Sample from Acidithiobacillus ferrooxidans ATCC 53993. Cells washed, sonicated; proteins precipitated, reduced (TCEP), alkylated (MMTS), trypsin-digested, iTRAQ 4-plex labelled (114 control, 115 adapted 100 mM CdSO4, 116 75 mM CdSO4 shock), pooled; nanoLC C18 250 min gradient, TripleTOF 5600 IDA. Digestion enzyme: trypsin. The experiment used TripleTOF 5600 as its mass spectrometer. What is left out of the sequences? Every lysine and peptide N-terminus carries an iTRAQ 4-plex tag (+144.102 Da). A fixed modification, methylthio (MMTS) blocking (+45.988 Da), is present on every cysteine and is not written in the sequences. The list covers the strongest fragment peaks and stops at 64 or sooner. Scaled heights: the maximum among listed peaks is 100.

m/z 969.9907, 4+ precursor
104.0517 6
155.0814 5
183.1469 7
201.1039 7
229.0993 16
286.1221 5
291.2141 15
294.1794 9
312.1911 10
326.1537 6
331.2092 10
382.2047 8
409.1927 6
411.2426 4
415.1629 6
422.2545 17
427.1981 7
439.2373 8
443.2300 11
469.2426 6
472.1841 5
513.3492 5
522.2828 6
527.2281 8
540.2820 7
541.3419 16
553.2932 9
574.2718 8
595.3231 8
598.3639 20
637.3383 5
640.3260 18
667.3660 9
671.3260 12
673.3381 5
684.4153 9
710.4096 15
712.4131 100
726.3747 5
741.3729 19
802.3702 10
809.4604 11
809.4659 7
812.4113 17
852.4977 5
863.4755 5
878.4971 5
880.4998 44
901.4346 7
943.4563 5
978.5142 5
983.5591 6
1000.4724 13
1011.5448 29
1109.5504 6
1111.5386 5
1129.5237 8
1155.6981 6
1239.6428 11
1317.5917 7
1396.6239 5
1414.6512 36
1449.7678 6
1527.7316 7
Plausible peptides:
1. VSPLGNPAMPMPIPMPTLMMVLPGMEGMATSMMK	0.99
PTMs: only the fixed ones
Calculated mass: 3875.9000 Da
Precursor error: +8.7 ppm
Intensity explained: 80%
Bonds covered: 21 of 33
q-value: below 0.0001
Identified fragments:
104.0517: imm. M
155.0814: int PG
201.1039: int MP-CO
229.0993: int MP
286.1221: int PGM
291.2141: y1
294.1794: int PTL-H2O
312.1911: int PTL
326.1537: int PMP
331.2092: b2
382.2047: int PLGN
415.1629: int PGME
422.2545: y2
427.1981: int PMPT
439.2373: int PMPI
443.2300: int MPTL
472.1841: int PGMEG
513.3492: a4
540.2820: int PMPTL
541.3419: b4
553.2932: y3
574.2718: int PTLMM
598.3639: b5
637.3383: int PIPMPT
640.3260: y4
671.3260: int PMPTLM
673.3381: int PTLMMV
684.4153: a6
712.4131: b6
741.3729: y5
809.4659: b7
812.4113: y6
863.4755: b8-NH3
880.4998: b8
943.4563: y7
1000.4724: y8
1011.5448: b9
1129.5237: y9
1239.6428: b11
1317.5917: y11
1396.6239: y12-H2O
1414.6512: y12
1449.7678: b13
1527.7316: y13